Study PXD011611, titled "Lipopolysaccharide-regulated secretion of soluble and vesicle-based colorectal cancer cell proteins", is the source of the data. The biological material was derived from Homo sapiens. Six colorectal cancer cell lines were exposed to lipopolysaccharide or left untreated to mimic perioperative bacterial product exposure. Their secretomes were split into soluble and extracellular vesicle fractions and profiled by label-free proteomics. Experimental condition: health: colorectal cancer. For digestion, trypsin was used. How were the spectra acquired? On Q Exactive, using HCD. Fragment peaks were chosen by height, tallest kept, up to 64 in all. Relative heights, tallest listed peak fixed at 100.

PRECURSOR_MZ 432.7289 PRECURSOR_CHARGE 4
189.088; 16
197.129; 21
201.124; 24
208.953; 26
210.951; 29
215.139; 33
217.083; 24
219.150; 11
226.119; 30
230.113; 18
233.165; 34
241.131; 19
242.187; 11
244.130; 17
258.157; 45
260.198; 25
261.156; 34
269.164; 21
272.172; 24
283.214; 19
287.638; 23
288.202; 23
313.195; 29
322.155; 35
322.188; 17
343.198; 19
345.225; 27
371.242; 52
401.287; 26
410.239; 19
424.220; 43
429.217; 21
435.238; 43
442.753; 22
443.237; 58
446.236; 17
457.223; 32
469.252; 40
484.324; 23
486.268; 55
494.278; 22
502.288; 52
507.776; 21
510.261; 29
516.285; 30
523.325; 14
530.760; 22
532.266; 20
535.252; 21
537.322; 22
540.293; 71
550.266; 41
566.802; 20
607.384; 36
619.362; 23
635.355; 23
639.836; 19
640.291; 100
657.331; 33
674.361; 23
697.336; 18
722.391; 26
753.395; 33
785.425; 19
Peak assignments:
| m/z | ion |
|---|---|
| 322.155 | y2 |
| 435.238 | y3 |
| 550.266 | y4 |
| 697.336 | y5 |
| 258.157 | b2 |
| 443.237 | b4 |
| 657.331 | b6 |
| 785.425 | b7 |
| 442.753 | b8²⁺ |
| 516.285 | b9²⁺ |
| 371.242 | y3-CH4SO |
| 486.268 | y4-CH4SO |
| 241.131 | b2-NH3 |
| 507.776 | b9-NH3²⁺ |
| 343.198 | int. VDK |
Call: TRANVDKVFFDLM(+15.99)R 0.99
Mods: oxidation on M13
Formula: C76H122N22O22S
Theoretical neutral mass: 1726.8825 Da
Precursor error: +2.3 ppm
Explained intensity: 28%
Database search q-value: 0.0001
Order taken from the database: T1-R2, A3-N4, V5-D6, M13-R14
Probable co-eluting peptide: ALHFAISEYNK (3+, m/z 431.56): y2 261.156, b3 322.188, y3 424.220, b5 540.293, y5 640.291